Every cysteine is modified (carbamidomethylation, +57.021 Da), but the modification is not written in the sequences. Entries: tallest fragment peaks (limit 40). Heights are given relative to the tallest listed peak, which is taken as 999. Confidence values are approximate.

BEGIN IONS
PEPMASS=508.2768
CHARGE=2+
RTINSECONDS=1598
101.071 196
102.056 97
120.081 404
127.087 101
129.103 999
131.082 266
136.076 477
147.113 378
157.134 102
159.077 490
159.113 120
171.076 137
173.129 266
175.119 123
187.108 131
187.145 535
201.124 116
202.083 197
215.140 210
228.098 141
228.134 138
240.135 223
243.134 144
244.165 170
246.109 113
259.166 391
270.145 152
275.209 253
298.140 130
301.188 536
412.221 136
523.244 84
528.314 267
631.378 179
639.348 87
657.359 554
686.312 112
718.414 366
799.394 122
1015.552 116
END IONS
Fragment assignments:
  129.103 y1-H2O
  657.359 y6
  301.188 y3
  159.077 b2
  147.113 y1
  528.314 y5
  131.082 a2
  101.071 immonium Q
  244.165 y2
  228.098 b3-H2O
  412.221 y4-NH3
  246.109 b3
  102.056 immonium E
  639.348 y6-H2O
Possible identities: {"TGSLEVQGPK": "99%"}
Modified residues: none; Error: +4.4 ppm; Matched intensity: 45%; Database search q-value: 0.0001; Source protein: YbbR-like protein (HMPREF9195_01826, A0AA87NRL3); Order taken from the database: T1-G2, V6-Q7

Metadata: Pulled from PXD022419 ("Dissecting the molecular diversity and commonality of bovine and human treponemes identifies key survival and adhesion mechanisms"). Sample conditions: organism: Treponema sp. T19; material: cell pellet. The sample was digested using trypsin. What were the spectra measured on? Q Exactive.